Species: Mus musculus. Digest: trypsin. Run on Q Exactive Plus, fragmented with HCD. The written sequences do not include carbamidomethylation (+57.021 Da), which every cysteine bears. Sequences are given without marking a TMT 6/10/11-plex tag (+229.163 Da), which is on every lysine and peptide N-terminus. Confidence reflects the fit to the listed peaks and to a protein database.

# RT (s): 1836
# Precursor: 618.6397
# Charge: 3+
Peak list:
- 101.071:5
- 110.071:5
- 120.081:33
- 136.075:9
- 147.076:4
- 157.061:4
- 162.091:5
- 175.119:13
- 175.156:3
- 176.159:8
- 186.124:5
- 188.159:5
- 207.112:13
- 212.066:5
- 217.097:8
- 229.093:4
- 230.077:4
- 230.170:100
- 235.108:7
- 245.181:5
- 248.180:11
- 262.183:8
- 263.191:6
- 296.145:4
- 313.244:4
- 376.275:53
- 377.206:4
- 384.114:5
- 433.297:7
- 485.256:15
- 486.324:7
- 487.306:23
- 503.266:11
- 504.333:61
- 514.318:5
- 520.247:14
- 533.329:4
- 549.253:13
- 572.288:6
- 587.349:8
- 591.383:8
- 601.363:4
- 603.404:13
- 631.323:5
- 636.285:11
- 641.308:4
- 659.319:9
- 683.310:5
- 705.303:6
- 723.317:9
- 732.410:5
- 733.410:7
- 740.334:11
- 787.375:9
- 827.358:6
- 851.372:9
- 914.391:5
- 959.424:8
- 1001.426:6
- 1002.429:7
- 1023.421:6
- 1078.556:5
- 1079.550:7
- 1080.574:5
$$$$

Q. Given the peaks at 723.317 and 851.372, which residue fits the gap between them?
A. Observed 128.055, residue mass 128.059, matched to glutamine (Q).

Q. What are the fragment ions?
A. 230.170 (cleaved tag); 504.333 (y2); 376.275 (y1); 487.306 (y2-NH3); 485.256 (b3-CH4SO); 603.404 (y3); 549.253 (b3); 636.285 (b4); 851.372 (b6); 659.319 (b5-CH4SO); 723.317 (b5); 787.375 (b6-CH4SO); 959.424 (b8-CH4SO); 486.324 (y2-H2O); 705.303 (b5-H2O); 1023.421 (b8); 572.288 (b4-CH4SO); 101.071 (Q immonium); 377.206 (b1)

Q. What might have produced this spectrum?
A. M[Oxidation]GDSSQGDNNVQK
Assignment confidence: high, 99%

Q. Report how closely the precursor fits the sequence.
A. The theoretical value, m/z 618.6403, yields a relative error of -1.0 ppm.

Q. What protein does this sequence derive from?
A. Ubiquitin-protein ligase E3A (Ube3a, O08759), residues 209 to 221.